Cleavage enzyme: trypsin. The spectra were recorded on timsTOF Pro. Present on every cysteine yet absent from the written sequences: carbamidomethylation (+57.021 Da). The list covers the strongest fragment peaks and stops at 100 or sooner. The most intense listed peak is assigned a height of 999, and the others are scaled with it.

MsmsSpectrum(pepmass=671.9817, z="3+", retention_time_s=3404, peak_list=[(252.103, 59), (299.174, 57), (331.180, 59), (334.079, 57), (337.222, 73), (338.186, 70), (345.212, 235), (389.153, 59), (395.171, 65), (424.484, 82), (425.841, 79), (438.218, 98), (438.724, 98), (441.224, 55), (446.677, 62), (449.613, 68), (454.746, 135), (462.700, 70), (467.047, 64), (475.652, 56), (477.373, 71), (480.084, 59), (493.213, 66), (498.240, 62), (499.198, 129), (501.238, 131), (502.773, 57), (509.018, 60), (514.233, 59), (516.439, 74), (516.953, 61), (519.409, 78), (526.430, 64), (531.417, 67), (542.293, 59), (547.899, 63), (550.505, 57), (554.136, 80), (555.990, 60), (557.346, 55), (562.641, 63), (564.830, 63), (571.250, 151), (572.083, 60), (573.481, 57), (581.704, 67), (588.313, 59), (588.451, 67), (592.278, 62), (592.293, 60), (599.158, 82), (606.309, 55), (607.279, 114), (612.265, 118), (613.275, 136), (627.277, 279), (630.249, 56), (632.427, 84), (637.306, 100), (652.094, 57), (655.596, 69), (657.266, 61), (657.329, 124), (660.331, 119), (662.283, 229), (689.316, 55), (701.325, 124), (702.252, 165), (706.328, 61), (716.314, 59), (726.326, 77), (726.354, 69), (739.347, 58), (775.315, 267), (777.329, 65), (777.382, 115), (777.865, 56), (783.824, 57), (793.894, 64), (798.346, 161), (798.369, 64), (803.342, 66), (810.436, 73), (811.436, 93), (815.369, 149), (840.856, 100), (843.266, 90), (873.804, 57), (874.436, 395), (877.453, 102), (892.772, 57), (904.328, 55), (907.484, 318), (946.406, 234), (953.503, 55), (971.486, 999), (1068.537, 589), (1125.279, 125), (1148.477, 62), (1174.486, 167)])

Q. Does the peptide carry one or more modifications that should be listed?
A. Yes. Reportable: oxidation on M14.

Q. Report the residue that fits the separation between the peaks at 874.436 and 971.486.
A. Here the gap is 97.050, a match for proline (P) with its residue mass of 97.053.

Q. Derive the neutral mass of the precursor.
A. First m/z − 1.00728, then × 3: 2012.923 Da.

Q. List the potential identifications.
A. AQVECLNMPPPAVM(+15.99)DPTK (probable)

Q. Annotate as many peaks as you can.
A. y3+ at 345.21, y5+ at 607.28, y7+ at 777.38, y8+ at 874.44, y9+ at 971.49, y10+ at 1068.54, b3+ at 299.17, b6+ at 701.33, b7+ at 815.37, b8+ at 946.41, y6-NH3+ at 689.32, y8-CH4SO+ at 810.44, y9-CH4SO+ at 907.48, b7-NH3+ at 798.35, int(PPAVM(+15.99)D) at 627.28

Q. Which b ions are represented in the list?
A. b3, b6, b7 and b8.